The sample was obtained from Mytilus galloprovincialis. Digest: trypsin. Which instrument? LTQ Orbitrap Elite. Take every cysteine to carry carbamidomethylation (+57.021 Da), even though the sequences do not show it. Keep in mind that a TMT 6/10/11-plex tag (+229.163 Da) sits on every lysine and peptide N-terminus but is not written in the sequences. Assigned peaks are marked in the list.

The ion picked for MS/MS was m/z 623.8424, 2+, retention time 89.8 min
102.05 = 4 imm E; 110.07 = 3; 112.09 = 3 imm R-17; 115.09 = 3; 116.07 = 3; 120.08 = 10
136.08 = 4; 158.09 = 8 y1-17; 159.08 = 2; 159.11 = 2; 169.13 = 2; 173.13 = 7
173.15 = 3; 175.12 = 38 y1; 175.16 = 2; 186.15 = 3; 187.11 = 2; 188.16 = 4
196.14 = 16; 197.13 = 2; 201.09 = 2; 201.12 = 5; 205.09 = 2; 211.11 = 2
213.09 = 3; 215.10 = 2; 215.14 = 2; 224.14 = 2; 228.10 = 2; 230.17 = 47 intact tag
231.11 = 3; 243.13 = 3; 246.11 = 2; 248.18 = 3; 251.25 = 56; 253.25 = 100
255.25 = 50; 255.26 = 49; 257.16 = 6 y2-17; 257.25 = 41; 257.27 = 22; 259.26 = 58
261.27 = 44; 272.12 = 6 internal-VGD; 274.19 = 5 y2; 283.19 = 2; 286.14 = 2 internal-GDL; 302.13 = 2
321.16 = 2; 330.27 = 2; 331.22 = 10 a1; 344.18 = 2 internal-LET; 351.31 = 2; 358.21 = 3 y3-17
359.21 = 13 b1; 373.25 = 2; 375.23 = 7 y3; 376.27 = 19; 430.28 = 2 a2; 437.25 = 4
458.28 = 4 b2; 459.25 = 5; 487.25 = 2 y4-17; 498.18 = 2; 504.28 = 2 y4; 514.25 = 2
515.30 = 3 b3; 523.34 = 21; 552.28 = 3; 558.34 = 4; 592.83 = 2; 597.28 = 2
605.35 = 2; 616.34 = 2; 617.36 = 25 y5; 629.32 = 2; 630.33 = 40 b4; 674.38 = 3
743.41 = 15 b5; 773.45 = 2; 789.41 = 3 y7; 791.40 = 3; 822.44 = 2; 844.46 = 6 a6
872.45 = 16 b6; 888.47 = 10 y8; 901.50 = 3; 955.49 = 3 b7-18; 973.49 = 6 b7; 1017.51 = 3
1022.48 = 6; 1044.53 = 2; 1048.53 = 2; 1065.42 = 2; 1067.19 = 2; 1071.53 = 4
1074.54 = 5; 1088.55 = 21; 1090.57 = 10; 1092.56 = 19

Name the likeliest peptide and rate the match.
  EVGDLETVR, 99%

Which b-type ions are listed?
b1, b2, b3, b4, b5, b6 and b7.

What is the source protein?
Dynein heavy chain, axonemal (MGAL_10B085379, A0A8B6GIW3), residues 1194 to 1202; it is shared, with other genes numbering 1.

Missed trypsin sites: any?
No, none.

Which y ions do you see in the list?
y1, y2, y3, y4, y5, y7 and y8.